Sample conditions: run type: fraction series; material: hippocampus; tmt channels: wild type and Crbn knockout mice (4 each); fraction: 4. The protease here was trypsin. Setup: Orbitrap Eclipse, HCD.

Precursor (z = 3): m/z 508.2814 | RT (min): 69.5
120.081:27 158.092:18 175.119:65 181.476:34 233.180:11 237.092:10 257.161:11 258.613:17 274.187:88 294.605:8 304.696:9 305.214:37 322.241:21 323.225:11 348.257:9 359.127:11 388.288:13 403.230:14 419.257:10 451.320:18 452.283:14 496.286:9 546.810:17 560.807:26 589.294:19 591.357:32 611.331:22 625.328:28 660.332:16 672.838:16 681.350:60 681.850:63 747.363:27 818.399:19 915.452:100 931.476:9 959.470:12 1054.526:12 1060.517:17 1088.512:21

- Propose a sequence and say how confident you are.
  [TMTpro]-FRPASAGEEVR (0.99)

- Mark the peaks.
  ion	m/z
imm. F	120.08
y1-NH3+	158.09
y1+	175.12
y2-NH3+	257.16
y2+	274.19
b2++	304.70
whole tag	305.21
y3+	403.23
b1+	452.28
b7++	496.29
b8++	560.81
y5+	589.29
b2-NH3+	591.36
b9++	625.33
y6+	660.33
y7+	747.36
y8+	818.40
y9+	915.45
y10-NH3+	1054.53

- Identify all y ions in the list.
  y1, y2, y3, y5, y6, y7, y8 and y9.

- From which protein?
  Torsin-1A-interacting protein 1 (Tor1aip1, Q921T2, Mus musculus), residues 90 to 100.

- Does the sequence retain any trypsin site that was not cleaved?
  Zero missed sites.

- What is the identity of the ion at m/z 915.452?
  You are looking at y9+ at m/z 915.452, which corresponds to the last 9 residues (PASAGEEVR), charge 1+.